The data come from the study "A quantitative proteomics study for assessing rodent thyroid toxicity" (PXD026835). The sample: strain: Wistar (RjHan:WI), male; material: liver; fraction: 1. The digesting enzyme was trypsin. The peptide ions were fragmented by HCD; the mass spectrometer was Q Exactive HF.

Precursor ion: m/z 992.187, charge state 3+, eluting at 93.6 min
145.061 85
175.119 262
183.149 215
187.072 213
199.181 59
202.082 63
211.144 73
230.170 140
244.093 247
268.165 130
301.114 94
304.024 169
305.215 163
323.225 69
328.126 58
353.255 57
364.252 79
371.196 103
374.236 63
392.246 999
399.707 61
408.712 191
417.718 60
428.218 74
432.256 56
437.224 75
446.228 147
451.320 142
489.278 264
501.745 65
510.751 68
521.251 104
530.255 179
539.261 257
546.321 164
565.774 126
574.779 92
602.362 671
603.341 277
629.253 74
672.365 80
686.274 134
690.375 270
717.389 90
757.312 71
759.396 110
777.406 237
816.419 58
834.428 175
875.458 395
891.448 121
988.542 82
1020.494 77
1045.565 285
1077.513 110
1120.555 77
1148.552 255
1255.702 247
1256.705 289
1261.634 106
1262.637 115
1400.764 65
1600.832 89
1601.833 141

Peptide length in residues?
Number of residues: 31.

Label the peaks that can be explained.
175.12 [y1+ +R] | 432.26 [y4+ +GSI] | 489.28 [y5+ +G] | 602.36 [y6+ +I] | 717.39 [y7+ +D] | 875.46 [y9+ +GT] | 988.54 [y10+ +L] | 1045.57 [y11+ +G] | 1255.70 [y13+ +PL] | 1600.83 [y18+] | 392.25 [b1+ +(+304.21)-S] | 546.32 [b3+ +PG] | 603.34 [b4+ +G] | 690.38 [b5+ +S] | 777.41 [b6+ +S] | 834.43 [b7+ +G] | 891.45 [b8+ +G] | 1020.49 [b9+ +E] | 1077.51 [b10+ +G] | 1148.55 [b11+ +A] | 1261.63 [b12+ +L] | 672.37 [b5-H2O+] | 759.40 [b6-H2O+] | 816.42 [b7-H2O+] | 364.25 [a1+] | 1120.56 [a11+] | 145.06 [int(GS)] | 183.15 [int(PL-CO)] | 187.07 [int(GE)] | 202.08 [int(GGS)] | 211.14 [int(PL)] | 244.09 [int(GGE)] | 268.17 [int(PLG)] | 301.11 [int(GGEG)] | 305.22 [intact tag] | 1256.71 [y13+ isotope] | 1262.64 [b12+ isotope] | 1601.83 [y18+ isotope]

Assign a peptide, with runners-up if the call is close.
(+304.21)-SPGGSSGGEGALIGSGGSPLGLGTDIGGSIR
Chance of being right: 99%

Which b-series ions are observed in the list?
b1, b3, b4, b5, b6, b7, b8, b9, b10, b11 and b12.